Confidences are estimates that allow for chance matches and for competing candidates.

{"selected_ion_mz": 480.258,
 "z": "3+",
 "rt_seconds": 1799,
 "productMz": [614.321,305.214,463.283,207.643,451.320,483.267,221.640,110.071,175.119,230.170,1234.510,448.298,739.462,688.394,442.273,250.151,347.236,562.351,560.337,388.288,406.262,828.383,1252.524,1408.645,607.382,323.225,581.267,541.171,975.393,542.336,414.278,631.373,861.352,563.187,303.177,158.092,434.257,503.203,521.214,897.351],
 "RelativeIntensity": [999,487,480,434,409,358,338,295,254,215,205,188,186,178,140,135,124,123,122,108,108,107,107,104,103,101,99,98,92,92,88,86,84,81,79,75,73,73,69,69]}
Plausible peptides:
1. [TMTpro]-HGDMDQK[TMTpro] - 0.75
Peak labels: imm. H = 110.071, b1++ = 221.640, b2++ = 250.151, cleaved tag = 305.214, a1 = 414.278, b1 = 442.273, y1 = 451.320, y2-NH3 = 562.351, b3 = 614.321

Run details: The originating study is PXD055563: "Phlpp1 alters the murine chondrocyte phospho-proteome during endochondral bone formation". The specimen is from Mus musculus. Experimental condition: material: chondrocytes; extract: total protein (unenriched); fraction: 08. Digestion was done with trypsin. Spectra were acquired on Orbitrap Fusion Lumos.